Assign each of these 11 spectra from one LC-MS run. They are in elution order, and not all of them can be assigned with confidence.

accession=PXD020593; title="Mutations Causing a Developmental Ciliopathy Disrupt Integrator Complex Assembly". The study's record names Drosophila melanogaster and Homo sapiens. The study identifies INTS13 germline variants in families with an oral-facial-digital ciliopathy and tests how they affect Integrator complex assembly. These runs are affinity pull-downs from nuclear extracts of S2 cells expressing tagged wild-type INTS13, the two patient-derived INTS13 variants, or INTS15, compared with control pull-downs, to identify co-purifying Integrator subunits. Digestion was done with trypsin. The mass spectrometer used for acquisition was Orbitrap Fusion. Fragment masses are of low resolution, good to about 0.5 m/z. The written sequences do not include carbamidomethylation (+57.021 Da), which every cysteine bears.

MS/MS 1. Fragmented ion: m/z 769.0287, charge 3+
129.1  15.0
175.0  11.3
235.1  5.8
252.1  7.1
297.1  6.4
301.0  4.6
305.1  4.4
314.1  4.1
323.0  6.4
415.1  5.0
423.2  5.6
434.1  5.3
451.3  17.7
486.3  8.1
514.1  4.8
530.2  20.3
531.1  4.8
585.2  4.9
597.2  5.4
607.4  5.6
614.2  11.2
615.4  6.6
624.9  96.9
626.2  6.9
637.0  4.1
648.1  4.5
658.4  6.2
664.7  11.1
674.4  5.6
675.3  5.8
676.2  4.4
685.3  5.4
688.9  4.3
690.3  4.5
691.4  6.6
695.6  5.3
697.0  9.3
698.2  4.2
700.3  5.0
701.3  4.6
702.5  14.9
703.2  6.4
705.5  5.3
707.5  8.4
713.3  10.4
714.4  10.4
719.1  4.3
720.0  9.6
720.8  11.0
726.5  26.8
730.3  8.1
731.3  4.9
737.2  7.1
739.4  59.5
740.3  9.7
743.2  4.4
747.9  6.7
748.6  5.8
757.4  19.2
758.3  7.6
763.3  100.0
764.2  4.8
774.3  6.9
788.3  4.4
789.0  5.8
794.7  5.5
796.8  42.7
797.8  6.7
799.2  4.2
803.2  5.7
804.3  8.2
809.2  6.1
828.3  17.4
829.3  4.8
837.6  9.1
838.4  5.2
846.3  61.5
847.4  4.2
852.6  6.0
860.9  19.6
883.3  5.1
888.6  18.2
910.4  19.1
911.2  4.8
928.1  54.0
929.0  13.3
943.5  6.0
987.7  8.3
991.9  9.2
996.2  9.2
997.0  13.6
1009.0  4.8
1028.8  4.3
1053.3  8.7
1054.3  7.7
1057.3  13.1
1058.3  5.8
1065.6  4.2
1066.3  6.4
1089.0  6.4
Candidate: KANHYVNGGDFGNREDQINR picked at isotope +1, probability 90%
Elemental formula: C96H146N34O33; Theoretical neutral mass: 2303.0792 Da; Matched intensity: 33%; Cleavages seen: 10 of 19
Identified fragments: 175.0 [y1], 297.1 [b3-NH3], 314.1 [b3], 451.3 [b4], 530.2 [y4], 531.1 [y4 iso1], 597.2 [b5-NH3], 614.2 [b5], 624.9 [y10++], 713.3 [b6], 730.3 [y13-H2O++], 739.4 [y13++], 774.3 [y6], 796.8 [y14++], 846.3 [y15++], 996.2 [y17++], 1053.3 [y18++]

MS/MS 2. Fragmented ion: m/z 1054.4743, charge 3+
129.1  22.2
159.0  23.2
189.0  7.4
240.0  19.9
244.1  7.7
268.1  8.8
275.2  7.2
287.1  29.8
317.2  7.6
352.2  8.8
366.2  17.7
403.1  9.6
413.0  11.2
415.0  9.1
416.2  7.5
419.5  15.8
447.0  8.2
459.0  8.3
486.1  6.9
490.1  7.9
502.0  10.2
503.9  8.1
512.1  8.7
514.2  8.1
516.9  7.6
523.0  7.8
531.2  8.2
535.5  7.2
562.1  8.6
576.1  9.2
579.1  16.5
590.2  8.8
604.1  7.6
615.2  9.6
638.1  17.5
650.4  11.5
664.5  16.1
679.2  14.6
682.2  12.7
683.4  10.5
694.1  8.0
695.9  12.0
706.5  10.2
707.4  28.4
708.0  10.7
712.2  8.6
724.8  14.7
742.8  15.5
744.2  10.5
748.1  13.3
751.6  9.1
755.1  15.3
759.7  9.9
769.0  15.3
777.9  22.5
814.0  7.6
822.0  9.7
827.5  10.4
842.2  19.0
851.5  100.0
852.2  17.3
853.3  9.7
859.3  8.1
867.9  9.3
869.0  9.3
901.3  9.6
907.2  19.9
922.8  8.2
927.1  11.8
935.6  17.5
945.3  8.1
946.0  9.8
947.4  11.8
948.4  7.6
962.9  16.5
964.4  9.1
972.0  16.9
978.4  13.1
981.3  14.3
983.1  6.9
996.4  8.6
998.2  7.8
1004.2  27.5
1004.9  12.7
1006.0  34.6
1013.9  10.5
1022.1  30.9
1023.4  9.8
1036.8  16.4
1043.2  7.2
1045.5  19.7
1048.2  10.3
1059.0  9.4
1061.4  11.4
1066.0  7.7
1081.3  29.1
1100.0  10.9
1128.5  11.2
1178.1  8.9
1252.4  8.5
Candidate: no peptide assigned

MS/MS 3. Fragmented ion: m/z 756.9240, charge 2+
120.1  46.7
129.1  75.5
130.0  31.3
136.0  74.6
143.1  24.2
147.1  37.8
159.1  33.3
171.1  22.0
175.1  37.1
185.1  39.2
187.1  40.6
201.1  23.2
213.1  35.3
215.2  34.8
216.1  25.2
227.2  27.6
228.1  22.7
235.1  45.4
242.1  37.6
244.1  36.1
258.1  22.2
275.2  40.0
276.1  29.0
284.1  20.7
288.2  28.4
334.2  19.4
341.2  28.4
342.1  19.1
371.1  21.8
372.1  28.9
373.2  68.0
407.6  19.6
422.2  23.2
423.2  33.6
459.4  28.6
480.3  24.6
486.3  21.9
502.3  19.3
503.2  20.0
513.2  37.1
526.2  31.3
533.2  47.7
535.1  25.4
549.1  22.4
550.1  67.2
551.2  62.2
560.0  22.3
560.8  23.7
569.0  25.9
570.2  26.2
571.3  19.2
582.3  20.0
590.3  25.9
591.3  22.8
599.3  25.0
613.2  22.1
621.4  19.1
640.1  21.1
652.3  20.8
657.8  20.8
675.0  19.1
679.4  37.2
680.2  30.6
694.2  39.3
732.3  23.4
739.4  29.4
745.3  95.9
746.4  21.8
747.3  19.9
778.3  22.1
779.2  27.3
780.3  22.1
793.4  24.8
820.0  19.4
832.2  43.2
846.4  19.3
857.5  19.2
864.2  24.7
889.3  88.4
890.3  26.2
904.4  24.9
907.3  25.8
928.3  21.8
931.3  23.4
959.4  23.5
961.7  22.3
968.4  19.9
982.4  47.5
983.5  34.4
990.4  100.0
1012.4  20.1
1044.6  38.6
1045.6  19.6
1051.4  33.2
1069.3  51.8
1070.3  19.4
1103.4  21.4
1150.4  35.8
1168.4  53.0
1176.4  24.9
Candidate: IQVQLNQVSDLQK, probability 90%
Elemental formula: C65H113N19O22; Theoretical neutral mass: 1511.8308 Da; Matched intensity: 13%; Cleavages seen: 8 of 12
Identified fragments: 129.1 [y1-H2O], 147.1 [y1], 242.1 [b2], 258.1 [y2-NH3], 275.2 [y2], 341.2 [b3], 486.3 [y4-NH3], 503.2 [y4], 582.3 [b5], 590.3 [y5], 931.3 [y8], 1044.6 [y9], 1045.6 [y9 iso1]

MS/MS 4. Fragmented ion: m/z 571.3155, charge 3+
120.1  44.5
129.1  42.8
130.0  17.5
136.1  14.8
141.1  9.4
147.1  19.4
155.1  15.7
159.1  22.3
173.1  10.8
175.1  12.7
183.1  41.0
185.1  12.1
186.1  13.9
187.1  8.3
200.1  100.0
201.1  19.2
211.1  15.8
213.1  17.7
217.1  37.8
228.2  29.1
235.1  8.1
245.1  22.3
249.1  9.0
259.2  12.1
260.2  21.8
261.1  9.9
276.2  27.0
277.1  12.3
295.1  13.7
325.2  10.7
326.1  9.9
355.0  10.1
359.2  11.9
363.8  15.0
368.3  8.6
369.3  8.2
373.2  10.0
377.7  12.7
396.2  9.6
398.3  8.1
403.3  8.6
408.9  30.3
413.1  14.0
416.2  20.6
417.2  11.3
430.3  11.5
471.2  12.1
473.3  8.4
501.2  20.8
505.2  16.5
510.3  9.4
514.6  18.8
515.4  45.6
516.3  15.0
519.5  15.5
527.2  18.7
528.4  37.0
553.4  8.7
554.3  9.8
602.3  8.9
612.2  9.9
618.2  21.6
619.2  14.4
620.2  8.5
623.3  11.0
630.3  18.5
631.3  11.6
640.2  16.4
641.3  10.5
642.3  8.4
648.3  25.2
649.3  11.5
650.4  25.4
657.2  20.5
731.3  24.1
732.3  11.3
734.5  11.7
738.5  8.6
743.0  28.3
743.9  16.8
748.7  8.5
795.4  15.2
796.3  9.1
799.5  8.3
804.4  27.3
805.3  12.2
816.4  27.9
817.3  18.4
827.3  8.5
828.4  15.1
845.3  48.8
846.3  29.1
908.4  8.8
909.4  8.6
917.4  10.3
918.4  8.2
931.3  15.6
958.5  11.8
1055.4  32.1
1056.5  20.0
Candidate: no peptide assigned

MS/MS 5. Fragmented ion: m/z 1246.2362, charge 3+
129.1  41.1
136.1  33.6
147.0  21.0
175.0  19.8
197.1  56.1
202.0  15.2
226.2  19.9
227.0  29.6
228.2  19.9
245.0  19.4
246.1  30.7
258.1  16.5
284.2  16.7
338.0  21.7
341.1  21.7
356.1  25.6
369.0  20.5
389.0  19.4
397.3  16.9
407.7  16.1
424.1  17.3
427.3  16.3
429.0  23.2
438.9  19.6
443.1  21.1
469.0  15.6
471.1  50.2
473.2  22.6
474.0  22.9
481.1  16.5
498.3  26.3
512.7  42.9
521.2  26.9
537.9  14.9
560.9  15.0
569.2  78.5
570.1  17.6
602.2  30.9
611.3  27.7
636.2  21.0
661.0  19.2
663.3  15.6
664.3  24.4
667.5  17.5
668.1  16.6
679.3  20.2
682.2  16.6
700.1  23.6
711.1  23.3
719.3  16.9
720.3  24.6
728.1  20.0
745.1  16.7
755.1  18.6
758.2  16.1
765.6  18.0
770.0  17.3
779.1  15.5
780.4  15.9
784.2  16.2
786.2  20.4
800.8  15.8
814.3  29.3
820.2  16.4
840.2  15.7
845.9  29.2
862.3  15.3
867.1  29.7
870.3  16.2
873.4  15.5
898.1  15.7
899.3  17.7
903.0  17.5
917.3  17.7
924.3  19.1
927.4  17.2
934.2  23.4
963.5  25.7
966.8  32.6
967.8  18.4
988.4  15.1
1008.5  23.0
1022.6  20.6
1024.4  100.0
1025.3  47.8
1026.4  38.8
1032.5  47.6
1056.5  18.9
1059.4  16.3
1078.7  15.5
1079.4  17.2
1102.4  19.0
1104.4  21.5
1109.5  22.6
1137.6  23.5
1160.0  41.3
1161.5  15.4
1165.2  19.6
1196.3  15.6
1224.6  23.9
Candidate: EDEDNDSQEVEEEENNTYFSPVIPLPDKIDVK, probability 90%
Elemental formula: C160H242N38O65; Theoretical neutral mass: 3735.6799 Da; Matched intensity: 27%; Cleavages seen: 9 of 31; Protein: E3 SUMO-protein ligase RanBP2 (Nup358, A0A0B4K7J2)
Identified fragments: 129.1 [y1-H2O], 136.1 [imm. Y], 147.0 [y1], 227.0 [b2-H2O], 245.0 [b2], 246.1 [y2], 471.1 [b4-H2O], 512.7 [y9++], 569.2 [y10++], 602.2 [y5], 814.3 [y7], 927.4 [y8], 1024.4 [y9], 1025.3 [y9 iso1], 1137.6 [y10], 1160.0 [y20++]

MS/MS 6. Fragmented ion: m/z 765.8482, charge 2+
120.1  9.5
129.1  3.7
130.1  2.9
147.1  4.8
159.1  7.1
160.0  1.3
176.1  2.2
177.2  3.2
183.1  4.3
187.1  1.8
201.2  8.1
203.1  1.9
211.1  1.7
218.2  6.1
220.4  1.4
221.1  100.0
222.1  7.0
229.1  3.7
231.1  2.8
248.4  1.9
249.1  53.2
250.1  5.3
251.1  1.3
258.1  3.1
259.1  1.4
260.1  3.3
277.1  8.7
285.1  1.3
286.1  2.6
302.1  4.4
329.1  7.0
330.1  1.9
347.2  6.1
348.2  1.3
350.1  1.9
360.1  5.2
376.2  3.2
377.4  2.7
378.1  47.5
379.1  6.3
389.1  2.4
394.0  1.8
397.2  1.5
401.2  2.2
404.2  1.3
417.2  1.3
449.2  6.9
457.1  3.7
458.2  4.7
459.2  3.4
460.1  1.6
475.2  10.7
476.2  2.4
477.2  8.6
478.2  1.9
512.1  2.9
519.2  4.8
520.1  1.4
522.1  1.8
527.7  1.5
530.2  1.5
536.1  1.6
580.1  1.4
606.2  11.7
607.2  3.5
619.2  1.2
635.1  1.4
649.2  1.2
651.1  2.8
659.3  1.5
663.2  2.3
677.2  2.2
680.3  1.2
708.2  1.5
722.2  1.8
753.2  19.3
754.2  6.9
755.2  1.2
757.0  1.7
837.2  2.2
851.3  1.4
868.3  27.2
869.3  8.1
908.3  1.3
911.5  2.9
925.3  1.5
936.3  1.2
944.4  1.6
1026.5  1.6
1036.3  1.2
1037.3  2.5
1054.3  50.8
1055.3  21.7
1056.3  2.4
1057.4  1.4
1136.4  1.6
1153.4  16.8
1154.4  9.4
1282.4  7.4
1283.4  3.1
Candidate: EDTMEASRHPETK, probability 70%
Identified fragments: 129.1 [y1-H2O], 147.1 [y1], 231.1 [y2-NH3], 360.1 [y3-NH3], 449.2 [a4], 457.1 [y4-NH3], 477.2 [b4], 478.2 [b4 iso1], 606.2 [b5], 607.2 [b5 iso1], 677.2 [b6], 1054.3 [y9], 1055.3 [y9 iso1]

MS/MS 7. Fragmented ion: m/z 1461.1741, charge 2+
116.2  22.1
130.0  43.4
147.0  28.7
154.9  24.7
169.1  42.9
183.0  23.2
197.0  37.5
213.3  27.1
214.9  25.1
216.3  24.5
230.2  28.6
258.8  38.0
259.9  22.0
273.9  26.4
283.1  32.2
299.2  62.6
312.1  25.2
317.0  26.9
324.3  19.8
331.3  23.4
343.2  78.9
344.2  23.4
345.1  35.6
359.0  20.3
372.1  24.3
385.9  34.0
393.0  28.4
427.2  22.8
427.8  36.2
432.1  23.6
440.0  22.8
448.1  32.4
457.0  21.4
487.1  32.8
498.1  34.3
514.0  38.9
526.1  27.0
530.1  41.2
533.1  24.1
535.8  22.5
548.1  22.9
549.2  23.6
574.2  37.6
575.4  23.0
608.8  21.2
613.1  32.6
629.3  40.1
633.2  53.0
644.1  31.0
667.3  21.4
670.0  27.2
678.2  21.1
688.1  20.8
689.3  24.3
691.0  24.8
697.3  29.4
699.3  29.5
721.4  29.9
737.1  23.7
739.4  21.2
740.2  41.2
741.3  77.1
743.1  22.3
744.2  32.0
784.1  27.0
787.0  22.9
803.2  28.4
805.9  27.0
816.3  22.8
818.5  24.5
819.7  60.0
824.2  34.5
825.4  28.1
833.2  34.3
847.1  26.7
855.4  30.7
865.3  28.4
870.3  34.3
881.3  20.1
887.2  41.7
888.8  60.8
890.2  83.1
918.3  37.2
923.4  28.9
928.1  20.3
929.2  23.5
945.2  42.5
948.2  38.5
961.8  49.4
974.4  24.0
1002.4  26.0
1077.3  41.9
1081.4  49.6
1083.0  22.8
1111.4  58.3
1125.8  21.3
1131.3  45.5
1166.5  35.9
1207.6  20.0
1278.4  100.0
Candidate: none found

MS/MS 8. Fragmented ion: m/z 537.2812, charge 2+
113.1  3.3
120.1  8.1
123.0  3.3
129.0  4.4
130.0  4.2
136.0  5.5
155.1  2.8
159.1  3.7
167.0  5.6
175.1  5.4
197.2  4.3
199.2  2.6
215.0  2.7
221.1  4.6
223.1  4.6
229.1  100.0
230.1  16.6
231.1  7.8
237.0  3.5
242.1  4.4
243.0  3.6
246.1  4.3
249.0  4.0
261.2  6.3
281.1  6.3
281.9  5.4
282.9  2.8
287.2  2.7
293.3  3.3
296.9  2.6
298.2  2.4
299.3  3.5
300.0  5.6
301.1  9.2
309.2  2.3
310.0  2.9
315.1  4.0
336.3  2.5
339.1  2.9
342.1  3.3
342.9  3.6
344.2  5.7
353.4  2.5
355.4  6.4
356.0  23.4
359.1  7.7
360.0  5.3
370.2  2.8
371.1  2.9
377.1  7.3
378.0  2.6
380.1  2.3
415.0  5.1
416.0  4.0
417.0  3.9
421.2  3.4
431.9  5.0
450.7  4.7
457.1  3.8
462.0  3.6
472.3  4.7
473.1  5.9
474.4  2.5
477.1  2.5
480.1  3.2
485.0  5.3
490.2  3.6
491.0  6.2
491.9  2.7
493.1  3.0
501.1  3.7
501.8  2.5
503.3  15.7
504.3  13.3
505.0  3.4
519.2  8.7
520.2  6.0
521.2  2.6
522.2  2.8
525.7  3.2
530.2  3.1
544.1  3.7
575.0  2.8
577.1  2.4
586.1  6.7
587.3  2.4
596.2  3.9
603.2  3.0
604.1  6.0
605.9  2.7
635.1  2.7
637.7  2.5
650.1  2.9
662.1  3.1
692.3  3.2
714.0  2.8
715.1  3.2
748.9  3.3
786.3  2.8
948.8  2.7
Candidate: DLLDNSIQR, probability 45%
Identified fragments: 175.1 [y1], 229.1 [b2], 342.1 [b3], 457.1 [b4], 503.3 [y4]

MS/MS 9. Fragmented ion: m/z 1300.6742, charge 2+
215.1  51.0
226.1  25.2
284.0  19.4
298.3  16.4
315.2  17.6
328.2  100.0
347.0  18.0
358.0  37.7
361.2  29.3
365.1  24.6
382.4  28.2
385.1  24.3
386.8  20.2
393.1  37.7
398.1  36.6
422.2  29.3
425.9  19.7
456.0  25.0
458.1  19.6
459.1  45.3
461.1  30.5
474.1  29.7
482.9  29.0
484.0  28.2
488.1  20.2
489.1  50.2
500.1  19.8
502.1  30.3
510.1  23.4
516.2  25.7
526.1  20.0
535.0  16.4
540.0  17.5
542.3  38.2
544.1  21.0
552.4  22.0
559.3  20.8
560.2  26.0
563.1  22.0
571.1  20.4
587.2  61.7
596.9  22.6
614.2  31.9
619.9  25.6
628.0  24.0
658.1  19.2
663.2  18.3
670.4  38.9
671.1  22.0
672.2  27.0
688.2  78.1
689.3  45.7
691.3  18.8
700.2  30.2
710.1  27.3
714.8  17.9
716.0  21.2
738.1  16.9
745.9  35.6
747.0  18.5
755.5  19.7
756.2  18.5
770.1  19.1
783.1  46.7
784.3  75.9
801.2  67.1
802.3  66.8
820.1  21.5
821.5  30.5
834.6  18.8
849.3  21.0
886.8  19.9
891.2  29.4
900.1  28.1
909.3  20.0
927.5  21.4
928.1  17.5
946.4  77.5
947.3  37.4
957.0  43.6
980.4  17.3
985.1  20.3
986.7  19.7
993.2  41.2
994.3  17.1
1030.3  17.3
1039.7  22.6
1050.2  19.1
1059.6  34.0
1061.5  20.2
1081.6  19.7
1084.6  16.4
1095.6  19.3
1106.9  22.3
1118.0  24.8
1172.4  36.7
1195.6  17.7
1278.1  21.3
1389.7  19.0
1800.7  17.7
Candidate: no reliable match

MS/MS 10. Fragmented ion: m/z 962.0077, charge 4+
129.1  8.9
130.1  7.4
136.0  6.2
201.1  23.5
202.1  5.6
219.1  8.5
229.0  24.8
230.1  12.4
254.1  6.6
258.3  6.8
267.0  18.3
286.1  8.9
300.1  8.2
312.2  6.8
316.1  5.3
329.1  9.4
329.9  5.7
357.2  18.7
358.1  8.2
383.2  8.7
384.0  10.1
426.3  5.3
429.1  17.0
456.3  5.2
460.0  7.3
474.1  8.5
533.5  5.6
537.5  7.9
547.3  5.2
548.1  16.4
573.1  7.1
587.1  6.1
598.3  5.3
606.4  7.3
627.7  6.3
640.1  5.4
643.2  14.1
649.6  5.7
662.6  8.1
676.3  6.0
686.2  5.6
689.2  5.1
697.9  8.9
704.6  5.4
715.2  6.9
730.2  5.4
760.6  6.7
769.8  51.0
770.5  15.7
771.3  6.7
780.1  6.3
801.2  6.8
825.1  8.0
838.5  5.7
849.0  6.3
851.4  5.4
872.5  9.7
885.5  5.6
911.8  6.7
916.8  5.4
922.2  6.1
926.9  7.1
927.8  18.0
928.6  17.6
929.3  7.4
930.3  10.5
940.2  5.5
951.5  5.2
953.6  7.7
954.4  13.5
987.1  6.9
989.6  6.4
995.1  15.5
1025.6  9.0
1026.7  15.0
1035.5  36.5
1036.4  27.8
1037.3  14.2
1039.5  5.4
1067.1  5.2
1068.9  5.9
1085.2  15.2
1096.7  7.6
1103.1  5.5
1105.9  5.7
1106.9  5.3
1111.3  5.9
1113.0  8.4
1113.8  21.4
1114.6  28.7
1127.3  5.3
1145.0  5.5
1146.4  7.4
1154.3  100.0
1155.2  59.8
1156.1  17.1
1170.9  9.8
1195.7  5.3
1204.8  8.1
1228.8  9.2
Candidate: YMPGVEFLGATDSAVPCAMLLNLAQVLQEQLKPLK, probability 90%
Elemental formula: C173H282N42O50S3; Theoretical neutral mass: 3843.9977 Da; Matched intensity: 25%; Cleavages seen: 10 of 34
Identified fragments: 129.1 [y1-H2O], 267.0 [a2], 357.2 [y3], 548.1 [b5], 662.6 [y11++], 697.9 [y12++], 769.8 [y20+++ or b15++], 838.5 [y7-NH3], 927.8 [y25+++], 1025.6 [y18++], 1096.7 [y9], 1113.0 [b21++], 1154.3 [y20++], 1195.7 [y10]

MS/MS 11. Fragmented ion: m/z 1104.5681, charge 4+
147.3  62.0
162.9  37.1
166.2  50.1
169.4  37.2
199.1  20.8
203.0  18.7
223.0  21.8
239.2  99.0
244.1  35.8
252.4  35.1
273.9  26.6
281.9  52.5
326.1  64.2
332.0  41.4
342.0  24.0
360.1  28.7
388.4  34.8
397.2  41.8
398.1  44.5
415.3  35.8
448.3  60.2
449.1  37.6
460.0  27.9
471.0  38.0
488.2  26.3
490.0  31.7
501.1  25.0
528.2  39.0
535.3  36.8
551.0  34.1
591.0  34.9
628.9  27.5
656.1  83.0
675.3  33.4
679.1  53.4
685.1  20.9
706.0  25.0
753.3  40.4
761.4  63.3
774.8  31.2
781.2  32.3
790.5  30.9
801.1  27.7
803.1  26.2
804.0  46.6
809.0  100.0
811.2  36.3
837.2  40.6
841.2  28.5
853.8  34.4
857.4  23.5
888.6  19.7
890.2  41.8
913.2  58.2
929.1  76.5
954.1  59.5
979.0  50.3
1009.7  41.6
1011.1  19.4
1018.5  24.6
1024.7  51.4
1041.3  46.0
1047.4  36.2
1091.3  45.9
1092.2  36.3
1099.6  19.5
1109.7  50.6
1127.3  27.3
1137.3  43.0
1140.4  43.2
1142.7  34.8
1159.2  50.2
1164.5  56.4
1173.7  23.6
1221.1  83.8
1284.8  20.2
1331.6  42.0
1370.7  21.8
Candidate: none found